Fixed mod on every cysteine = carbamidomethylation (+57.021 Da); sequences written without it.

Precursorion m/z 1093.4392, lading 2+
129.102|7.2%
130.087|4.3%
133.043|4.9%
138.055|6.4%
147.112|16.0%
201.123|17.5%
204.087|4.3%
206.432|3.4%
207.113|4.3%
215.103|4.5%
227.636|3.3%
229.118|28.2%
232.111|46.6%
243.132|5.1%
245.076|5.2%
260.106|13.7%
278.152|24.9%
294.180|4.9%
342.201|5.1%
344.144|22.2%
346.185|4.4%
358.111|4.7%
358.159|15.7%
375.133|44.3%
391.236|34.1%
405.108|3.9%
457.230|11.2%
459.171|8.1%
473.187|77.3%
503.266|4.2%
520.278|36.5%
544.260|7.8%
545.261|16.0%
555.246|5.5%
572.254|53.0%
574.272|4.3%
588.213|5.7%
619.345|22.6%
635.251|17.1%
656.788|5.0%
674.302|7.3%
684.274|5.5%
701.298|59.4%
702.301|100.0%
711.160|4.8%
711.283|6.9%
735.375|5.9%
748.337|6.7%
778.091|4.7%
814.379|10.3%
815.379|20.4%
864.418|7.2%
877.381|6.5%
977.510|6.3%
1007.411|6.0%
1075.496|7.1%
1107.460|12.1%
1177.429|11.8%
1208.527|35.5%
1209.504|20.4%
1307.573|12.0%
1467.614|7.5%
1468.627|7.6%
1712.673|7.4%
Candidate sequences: no reliable match
Precursor neutral mass: 2184.864 Da

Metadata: Sample species: Apis mellifera. enzyme=trypsin. Instrument used: Q Exactive.